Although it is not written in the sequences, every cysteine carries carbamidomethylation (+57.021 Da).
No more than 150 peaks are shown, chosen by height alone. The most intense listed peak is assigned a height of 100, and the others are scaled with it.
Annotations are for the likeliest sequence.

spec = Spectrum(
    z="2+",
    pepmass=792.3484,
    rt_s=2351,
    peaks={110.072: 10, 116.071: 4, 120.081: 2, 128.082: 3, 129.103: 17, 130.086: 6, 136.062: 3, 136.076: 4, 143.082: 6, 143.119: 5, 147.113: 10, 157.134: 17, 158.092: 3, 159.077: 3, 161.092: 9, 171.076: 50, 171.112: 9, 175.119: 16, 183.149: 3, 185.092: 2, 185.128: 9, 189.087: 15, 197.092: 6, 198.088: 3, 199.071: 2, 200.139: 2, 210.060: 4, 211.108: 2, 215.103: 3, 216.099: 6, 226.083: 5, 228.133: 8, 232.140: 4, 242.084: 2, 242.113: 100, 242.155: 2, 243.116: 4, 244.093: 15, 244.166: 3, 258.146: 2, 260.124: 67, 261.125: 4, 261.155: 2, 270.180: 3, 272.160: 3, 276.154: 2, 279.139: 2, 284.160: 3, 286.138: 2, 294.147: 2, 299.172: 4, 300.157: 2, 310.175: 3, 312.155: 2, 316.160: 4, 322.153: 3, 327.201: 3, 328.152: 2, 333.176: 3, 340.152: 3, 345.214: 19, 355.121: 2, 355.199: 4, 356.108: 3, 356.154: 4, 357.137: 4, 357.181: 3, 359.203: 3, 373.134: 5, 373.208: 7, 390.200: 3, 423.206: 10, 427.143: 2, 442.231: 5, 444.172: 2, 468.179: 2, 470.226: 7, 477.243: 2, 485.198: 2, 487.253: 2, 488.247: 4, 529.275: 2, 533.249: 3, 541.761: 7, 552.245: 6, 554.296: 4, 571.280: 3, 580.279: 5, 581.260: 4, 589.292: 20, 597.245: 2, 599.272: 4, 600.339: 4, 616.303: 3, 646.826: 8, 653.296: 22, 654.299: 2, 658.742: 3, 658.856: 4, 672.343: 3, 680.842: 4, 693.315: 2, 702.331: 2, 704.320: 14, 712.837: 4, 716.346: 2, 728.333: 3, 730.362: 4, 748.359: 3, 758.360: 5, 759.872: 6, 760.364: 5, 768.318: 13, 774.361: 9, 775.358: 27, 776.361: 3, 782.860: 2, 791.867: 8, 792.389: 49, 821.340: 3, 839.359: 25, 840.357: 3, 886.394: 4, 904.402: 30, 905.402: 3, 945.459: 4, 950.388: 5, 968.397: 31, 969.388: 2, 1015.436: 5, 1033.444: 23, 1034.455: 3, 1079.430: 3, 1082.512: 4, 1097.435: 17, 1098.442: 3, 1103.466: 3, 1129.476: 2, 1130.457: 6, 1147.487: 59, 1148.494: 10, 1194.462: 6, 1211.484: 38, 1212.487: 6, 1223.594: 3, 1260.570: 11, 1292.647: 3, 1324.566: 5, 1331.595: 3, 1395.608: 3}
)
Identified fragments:
* 175.119 = y(1)
* 322.153 = y(2)
* 423.206 = y(3)
* 552.245 = y(4)
* 653.296 = y(5)
* 768.318 = y(6)
* 839.359 = y(7)
* 968.397 = y(8)
* 1097.435 = y(9)
* 1211.484 = y(10)
* 1324.566 = y(11)
* 1395.608 = y(12)
* 189.087 = b(2)
* 260.124 = b(3)
* 373.208 = b(4)
* 487.253 = b(5)
* 158.092 = y(1)-NH3
* 359.203 = y(3)-CH4SO
* 488.247 = y(4)-CH4SO
* 589.292 = y(5)-CH4SO
* 704.320 = y(6)-CH4SO
* 775.358 = y(7)-CH4SO
* 821.340 = y(7)-H2O
* 904.402 = y(8)-CH4SO
* 950.388 = y(8)-H2O
* 1033.444 = y(9)-CH4SO
* 1079.430 = y(9)-H2O
* 1147.487 = y(10)-CH4SO
* 1194.462 = y(10)-NH3
* 597.245 = y(10)-H2O²⁺
* 1260.570 = y(11)-CH4SO
* 171.076 = b(2)-H2O
* 242.113 = b(3)-H2O
* 355.199 = b(4)-H2O
* 470.226 = b(5)-NH3
* 599.272 = b(6)-NH3
* 161.092 = a(2)
* 345.214 = a(4)
* 157.134 = int AI-CO
* 159.077 = int SA
* 185.128 = int AI
* 200.139 = int IN-CO
* 216.099 = int NE-CO
* 226.083 = int NE-H2O
* 228.133 = int IN
* 244.093 = int NE
* 272.160 = int SAI
* 299.172 = int AIN
* 373.134 = int NEE
* 444.172 = int NEEA
* 243.116 = b(3)-H2O+i
* 261.125 = b(3)+i
* 654.299 = y(5)+i
* 776.361 = y(7)-CH4SO+i
* 840.357 = y(7)+i
* 905.402 = y(8)-CH4SO+i
* 1034.455 = y(9)-CH4SO+i
* 1098.442 = y(9)+i
* 1148.494 = y(10)-CH4SO+i
* 1212.487 = y(10)+i
Candidates, best first:
1. TSAINEEADTETM(ox)R | very strong, 99%
Modified residues: oxidation on M13
Chemical formula: C61H102N18O29S
Share of listed intensity explained: 67%
Cleavages seen: 12 of 13
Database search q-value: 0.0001
Protein: Intermediate filament protein ifa-2 (mua-6, O02365)
Protein positions: 436-449
Residues the ladder does not order: T1-S2

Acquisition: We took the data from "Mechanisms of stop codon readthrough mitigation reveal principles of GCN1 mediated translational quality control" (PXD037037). The study covers Caenorhabditis elegans and Homo sapiens. Protease used: trypsin. Recorded with HCD fragmentation (instrument: Q Exactive HF).